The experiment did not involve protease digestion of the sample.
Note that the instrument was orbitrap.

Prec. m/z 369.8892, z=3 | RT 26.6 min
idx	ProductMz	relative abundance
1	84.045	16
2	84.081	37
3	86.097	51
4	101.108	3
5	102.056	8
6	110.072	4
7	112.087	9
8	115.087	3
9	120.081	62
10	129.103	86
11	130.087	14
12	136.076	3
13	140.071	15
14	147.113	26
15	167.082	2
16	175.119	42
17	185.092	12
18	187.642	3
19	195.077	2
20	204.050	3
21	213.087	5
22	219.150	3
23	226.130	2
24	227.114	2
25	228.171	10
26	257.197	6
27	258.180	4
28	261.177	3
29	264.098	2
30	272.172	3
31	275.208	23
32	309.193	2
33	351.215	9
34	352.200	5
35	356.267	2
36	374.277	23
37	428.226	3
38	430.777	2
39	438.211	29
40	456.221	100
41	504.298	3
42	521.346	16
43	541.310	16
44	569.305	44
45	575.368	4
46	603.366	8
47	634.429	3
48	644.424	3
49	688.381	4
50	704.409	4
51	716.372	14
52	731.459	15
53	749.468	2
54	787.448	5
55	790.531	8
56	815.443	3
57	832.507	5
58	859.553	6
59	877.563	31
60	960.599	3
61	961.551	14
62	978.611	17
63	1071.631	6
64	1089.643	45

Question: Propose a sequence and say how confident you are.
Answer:
1. ETSRLFVKK | 0.99

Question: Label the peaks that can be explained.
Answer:
84.045 imm. E-H2O
84.081 imm. K-NH3
86.097 imm. L/I
101.108 imm. K
102.056 a1
112.087 imm. R-NH3
120.081 imm. F
129.103 y1-H2O
130.087 y1-NH3
147.113 y1
187.642 y3++
213.087 b2-H2O
228.171 int(VK)
257.197 y2-H2O
258.180 y2-NH3
261.177 y4++
275.208 y2
356.267 y3-H2O
374.277 y3
430.777 y7-NH3++
456.221 b4-H2O
521.346 y4
569.305 b5-H2O
634.429 y5
716.372 b6-H2O
790.531 y6
815.443 b7-H2O
859.553 y7-H2O
877.563 y7
960.599 y8-H2O
961.551 b8
978.611 y8

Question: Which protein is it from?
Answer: YEATS domain-containing protein 2 (YEATS2, Q9ULM3), residues 200 to 208.